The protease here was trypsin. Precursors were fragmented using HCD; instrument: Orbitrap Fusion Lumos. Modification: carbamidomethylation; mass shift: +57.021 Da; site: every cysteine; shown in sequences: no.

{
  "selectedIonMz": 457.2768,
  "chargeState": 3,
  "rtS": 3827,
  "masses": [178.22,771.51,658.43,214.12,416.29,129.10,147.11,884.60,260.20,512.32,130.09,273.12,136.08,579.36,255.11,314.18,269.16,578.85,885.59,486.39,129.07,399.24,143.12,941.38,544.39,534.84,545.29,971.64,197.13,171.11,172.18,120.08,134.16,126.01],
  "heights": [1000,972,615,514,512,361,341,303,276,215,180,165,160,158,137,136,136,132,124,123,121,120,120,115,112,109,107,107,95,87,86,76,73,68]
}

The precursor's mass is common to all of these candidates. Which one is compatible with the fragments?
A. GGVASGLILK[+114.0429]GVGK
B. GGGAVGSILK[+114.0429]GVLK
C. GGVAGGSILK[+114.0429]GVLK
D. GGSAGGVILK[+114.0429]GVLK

Answer: C
Matched ions (b and y): 3 for A, 7 for B, 9 for C and 7 for D.

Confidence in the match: 0.99
Ion assignments:
* 129.07 = internal AG
* 129.10 = y1-H2O
* 130.09 = y1-NH3
* 143.12 = internal VA-CO
* 147.11 = y1
* 171.11 = internal VA
* 214.12 = b3
* 260.20 = y2
* 273.12 = internal AGGS
* 399.24 = internal K[+114.0429]GV
* 416.29 = y4
* 512.32 = internal LK[+114.0429]GV
* 578.85 = y11++
* 658.43 = y5
* 771.51 = y6
* 884.60 = y7
* 971.64 = y8